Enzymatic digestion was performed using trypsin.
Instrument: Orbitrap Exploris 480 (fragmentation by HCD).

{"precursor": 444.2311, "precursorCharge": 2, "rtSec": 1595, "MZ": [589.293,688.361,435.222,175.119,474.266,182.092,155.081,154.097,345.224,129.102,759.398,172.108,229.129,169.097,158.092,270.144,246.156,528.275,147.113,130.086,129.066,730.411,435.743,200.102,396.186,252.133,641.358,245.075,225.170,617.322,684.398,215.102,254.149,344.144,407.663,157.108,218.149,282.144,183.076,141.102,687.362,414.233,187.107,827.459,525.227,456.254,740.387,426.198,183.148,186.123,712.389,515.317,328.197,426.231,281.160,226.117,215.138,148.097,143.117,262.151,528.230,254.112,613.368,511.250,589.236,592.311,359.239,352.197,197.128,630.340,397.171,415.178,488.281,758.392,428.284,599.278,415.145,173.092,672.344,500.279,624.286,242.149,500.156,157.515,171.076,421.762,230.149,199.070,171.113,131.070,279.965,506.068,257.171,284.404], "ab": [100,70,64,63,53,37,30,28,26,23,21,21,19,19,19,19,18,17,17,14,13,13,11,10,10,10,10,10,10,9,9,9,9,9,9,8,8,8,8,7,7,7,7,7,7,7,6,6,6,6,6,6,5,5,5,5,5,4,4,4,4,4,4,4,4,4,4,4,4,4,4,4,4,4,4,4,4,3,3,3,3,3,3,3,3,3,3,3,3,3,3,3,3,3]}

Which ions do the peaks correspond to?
[(175.119, "y1 +R"), (246.156, "y2 +A"), (345.224, "y3 +V"), (474.266, "y4 +E"), (589.293, "y5 +D"), (688.361, "y6 +V"), (759.398, "y7 +A"), (200.102, "b2 +QA"), (157.108, "y1-H2O"), (158.092, "y1-NH3"), (229.129, "y2-NH3"), (328.197, "y3-NH3"), (456.254, "y4-H2O"), (182.092, "b2-H2O"), (183.076, "b2-NH3"), (281.160, "b3-H2O"), (282.144, "b3-NH3"), (396.186, "b4-H2O"), (397.171, "b4-NH3"), (525.227, "b5-H2O"), (172.108, "a2"), (435.222, "prec-H2O++"), (143.117, "AV-CO internal"), (171.113, "AV internal"), (187.107, "VD-CO internal"), (215.102, "VD internal"), (245.075, "DE internal"), (344.144, "VDE internal"), (415.178, "AVDE internal")]

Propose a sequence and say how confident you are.
QAVDEVAR
How sure: 0.99

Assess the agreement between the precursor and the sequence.
-3.6 ppm, based on a calculated m/z of 444.2327.

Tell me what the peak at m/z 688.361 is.
The ion y6 accounts for m/z 688.361: the last 6 residues (VDEVAR), charge 1+.